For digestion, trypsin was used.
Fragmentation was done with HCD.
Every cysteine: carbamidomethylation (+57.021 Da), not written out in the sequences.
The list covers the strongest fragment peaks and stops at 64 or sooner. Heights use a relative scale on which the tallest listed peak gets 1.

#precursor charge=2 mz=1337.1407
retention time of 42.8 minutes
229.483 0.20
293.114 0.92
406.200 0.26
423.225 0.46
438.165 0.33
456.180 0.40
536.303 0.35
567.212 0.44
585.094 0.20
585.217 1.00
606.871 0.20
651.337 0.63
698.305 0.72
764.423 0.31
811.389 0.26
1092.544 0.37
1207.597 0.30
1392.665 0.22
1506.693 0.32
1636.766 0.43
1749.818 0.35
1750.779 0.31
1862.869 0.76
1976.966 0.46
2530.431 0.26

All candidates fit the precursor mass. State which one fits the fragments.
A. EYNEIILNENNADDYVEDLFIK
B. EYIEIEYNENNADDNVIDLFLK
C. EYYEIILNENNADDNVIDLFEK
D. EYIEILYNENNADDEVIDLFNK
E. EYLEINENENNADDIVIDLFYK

Candidate C. b and y ions with a match: 2 for A, 2 for B, 15 for C, 7 for D and 2 for E.

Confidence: 99%
Peak annotations: b4 = 585.217, b2 = 293.114, y16 = 1862.869, b5 = 698.305, y5 = 651.337, y3 = 423.225, b4-H2O = 567.212, b3 = 456.180, y9 = 1092.544, y4 = 536.303, y15 = 1749.818, b3-H2O = 438.165, y13 = 1506.693, y6 = 764.423, y10 = 1207.597, y3-NH3 = 406.200, b6 = 811.389, y12 = 1392.665